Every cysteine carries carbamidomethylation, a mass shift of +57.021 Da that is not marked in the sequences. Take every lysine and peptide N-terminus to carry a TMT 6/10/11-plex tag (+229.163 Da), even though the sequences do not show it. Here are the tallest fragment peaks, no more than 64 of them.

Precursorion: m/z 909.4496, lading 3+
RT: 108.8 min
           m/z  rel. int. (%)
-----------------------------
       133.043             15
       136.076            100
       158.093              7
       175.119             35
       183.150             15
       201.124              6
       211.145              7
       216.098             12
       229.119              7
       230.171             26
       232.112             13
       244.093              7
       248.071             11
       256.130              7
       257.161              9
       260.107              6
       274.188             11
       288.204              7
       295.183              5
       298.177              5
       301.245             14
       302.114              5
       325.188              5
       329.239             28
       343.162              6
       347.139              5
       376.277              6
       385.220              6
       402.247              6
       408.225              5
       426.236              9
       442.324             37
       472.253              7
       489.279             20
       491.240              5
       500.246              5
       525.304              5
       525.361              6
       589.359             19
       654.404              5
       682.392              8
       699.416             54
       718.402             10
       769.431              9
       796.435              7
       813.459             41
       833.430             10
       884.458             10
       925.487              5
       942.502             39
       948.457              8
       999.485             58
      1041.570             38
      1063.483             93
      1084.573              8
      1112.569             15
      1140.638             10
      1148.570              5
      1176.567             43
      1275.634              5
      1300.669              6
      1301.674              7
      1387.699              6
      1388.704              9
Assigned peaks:
- 133.04: imm(C(cam))
- 136.08: imm(Y)
- 158.09: y1-NH3
- 175.12: y1
- 183.15: int(PI-CO)
- 201.12: int(IS)
- 211.15: int(PI)
- 216.10: int(SQ)
- 229.12: int(DL)
- 230.17: cleaved tag
- 232.11: int(CV-CO)
- 244.09: int(EN)
- 248.07: int(SC)
- 257.16: y2-NH3
- 260.11: int(CV)
- 274.19: y2
- 298.18: int(PIS)
- 301.25: a1
- 325.19: int(NPI)
- 329.24: b1
- 343.16: int(VEN)
- 347.14: int(SCV)
- 385.22: y3-NH3
- 402.25: y3
- 426.24: int(PISQ)
- 442.32: b2
- 472.25: y4-NH3
- 489.28: y4
- 525.30: int(PISQV)
- 525.36: b3-CH4SO
- 589.36: b3
- 654.40: b4-CH4SO
- 682.39: y6-NH3
- 699.42: y6
- 718.40: b4
- 769.43: b5-CH4SO
- 796.44: y7-NH3
- 813.46: y7
- 833.43: b5
- 884.46: b6-CH4SO
- 942.50: y8
- 948.46: b6
- 999.49: b7-CH4SO
- 1041.57: y9
- 1063.48: b7
- 1112.57: b8-CH4SO
- 1140.64: y10
- 1148.57: a8
- 1176.57: b8
- 1275.63: b9-CH4SO
- 1300.67: y11
- 1301.67: y11 isotope
- 1387.70: y12
- 1388.70: y12 isotope
Top candidate: VLM[Oxidation]EDDDLYSCVVENPISQVR (99%)
PTMs: oxidation on M3 | Elemental formula: C113[13C]4H189N28[15N]O41S2 | Calculated mass: 2725.3142 Da | Matched intensity: 94% | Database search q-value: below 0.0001 | Source protein: Hepatic and glial cell adhesion molecule (Hepacam, Q640R3) | Position in protein: 207-227 | Observed mass: 2725.327 Da | Order taken from the database: P16-I17

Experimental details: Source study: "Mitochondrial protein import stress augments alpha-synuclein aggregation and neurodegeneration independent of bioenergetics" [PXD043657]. In terms of species, the sample is from Mus musculus. Experimental condition: material: spinal cord, Triton X-100 insoluble fraction; extract: 0.5% Triton X-100 insoluble fraction. Protein digestion was performed with trypsin. Measurements were performed with Orbitrap Fusion Lumos as the instrument.